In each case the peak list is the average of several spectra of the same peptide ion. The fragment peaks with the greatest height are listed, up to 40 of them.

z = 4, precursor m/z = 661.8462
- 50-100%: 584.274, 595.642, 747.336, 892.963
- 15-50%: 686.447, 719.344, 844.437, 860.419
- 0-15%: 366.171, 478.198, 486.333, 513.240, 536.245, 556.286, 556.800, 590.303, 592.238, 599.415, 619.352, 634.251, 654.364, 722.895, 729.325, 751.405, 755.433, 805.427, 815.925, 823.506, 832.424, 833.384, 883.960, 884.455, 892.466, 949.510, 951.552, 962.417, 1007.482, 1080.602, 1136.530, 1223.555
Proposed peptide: HDIFAYIPGEGHNLQEHSIVLVR
ID confidence: near certain
PTMs: none
Calculated monoisotopic mass: 2643.3558 Da
Backbone bonds with an ion: 15 of 22
Protein: Small ribosomal subunit protein uS12m (RPS12, P60099)
Protein positions: 61-83
Residues whose order the peaks leave open: H1-I3, N13-L14, Q15-E16, V20-R23
Matched peaks: 892.963: y(16)++ | 747.336: b(6) | 584.274: b(5) | 595.642: y(16)+++ | 860.419: b(7) | 686.447: y(6) | 719.344: a(6) | 844.437: y(15)++ | 884.455: y(16)-NH3++ | 556.286: a(5) | 751.405: y(13)++ | 832.424: a(7) | 366.171: b(3) | 823.506: y(7) | 513.240: b(4) | 599.415: y(5) | 486.333: y(4) | 949.510: y(17)++ | 883.960: y(16)-H2O++ | 722.895: y(12)++ | 478.198: PGEGH internal | 592.238: PGEGHN internal | 654.364: y(11)++ | 815.925: y(14)++ | 1080.602: y(9) | 729.325: b(6)-H2O

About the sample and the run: The sample was prepared from Zea mays. MS/MS fragmentation: CID.